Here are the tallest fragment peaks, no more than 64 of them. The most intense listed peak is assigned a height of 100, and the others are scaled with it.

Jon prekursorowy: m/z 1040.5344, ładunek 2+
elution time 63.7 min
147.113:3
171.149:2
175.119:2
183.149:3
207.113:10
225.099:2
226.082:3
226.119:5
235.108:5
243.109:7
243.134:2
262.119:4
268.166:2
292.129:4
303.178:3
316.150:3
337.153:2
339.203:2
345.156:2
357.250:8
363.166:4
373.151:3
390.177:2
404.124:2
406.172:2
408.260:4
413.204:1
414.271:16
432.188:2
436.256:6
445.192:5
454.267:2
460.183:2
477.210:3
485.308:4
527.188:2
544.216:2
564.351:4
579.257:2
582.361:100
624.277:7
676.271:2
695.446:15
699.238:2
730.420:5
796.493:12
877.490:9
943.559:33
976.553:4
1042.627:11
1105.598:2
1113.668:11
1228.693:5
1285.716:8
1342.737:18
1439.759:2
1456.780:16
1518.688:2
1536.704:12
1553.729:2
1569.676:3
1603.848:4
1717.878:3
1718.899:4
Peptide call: AYQNFNGGN[Deamidated]AVFTLPAGPIK
P(correct): 0.99
Cleavages seen: 17 of 19; Species: Schistosoma mansoni; Neutral mass: 2079.054 Da; Stretches of unproven order: A1-Y2, P18-I19
Fragment matches: 147.113 = y1+ +K | 357.250 = y3+ +PI | 414.271 = y4+ +G | 485.308 = y5+ +A | 582.361 = y6+ +P | 695.446 = y7+ +L | 796.493 = y8+ +T | 943.559 = y9+ +F | 1042.627 = y10+ +V | 1113.668 = y11+ +A | 1228.693 = y12+ +N[Deamidated] | 1285.716 = y13+ +G | 1342.737 = y14+ +G | 1456.780 = y15+ +N | 1603.848 = y16+ +F | 1717.878 = y17+ +N | 235.108 = b2+ +AY | 363.166 = b3+ +Q | 477.210 = b4+ +N | 624.277 = b5+ +F | 1439.759 = y15-NH3+ | 345.156 = b3-H2O+ | 460.183 = b4-NH3+ | 207.113 = a2+ | 226.119 = int PAG | 243.109 = int QN | 262.119 = int NF | 268.166 = int GPI | 292.129 = int YQ | 339.203 = int LPAG | 390.177 = int QNF | 406.172 = int YQN | 436.256 = int PAGPI

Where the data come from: Origin (species): Schistosoma mansoni. Conditions of this sample: material: esophageal fragment; time: adult, 45 days after mouse infection. Proteolysis: trypsin.